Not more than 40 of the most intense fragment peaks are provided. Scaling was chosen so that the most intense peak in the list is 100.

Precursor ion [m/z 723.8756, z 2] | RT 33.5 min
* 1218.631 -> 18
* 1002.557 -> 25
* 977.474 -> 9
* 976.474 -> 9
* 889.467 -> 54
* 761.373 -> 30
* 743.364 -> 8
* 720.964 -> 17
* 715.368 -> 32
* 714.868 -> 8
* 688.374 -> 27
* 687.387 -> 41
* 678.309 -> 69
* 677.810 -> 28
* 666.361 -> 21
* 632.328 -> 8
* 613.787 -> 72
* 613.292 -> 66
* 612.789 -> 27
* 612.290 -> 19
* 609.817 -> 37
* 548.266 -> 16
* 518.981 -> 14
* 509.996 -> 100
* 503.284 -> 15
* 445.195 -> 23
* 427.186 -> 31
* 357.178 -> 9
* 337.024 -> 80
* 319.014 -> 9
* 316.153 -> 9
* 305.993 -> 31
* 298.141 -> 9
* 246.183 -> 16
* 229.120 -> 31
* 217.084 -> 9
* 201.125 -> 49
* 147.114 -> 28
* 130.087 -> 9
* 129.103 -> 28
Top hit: DLSEIKEEEQVK [secure]
Modifications: none | Monoisotopic mass: 1445.7250 Da | Precursor error: +8.1 ppm | Matched intensity: 44% | Stretches of unproven order: E9-Q10
Annotation: 147.114 y1; 246.183 y2; 503.284 y4; 632.328 y5; 761.373 y6; 889.467 y7; 1002.557 y8; 1218.631 y10; 609.817 y10²⁺; 666.361 y11²⁺; 229.120 b2; 316.153 b3; 445.195 b4; 129.103 y1-H2O; 130.087 y1-NH3; 743.364 y6-H2O; 298.141 b3-H2O; 427.186 b4-H2O; 201.125 a2; 714.868 p-H2O²⁺; 715.368 p-NH3²⁺; 217.084 SE internal; 357.178 EQV internal

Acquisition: Origin (species): Homo sapiens. The experiment used HCD for fragmentation.